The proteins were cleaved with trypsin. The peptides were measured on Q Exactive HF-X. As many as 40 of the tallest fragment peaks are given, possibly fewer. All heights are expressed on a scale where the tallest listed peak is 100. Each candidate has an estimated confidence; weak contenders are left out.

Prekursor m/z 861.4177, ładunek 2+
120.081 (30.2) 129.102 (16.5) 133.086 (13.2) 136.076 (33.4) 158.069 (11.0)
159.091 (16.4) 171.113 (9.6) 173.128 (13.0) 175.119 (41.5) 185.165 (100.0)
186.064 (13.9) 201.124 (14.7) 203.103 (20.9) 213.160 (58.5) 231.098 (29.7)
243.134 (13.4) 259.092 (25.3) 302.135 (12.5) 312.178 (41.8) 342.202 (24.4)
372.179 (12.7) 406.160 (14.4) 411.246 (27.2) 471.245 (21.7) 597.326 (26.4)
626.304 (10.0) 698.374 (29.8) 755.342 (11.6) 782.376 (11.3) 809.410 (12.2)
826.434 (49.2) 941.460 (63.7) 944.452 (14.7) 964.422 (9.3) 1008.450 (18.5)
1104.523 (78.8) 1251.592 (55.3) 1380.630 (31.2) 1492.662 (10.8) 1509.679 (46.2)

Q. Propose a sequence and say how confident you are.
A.
#1 VIEEFYN[Deamidated]QTWVHR (0.99)

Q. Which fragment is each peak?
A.
- y1, 175.119
- y2, 312.178
- y3, 411.246
- y4, 597.326
- y5, 698.374
- y6, 826.434
- y7, 941.460
- y8, 1104.523
- y9, 1251.592
- y9++, 626.304
- y10, 1380.630
- y11, 1509.679
- y11++, 755.342
- b2, 213.160
- b3, 342.202
- b4, 471.245
- y6-NH3, 809.410
- y11-NH3, 1492.662
- a2, 185.165
- int. EE-CO, 231.098
- int. IE, 243.134
- int. EE, 259.092
- int. IEE, 372.179
- int. EEF, 406.160
- imm F, 120.081
- imm Y, 136.076
- imm W, 159.091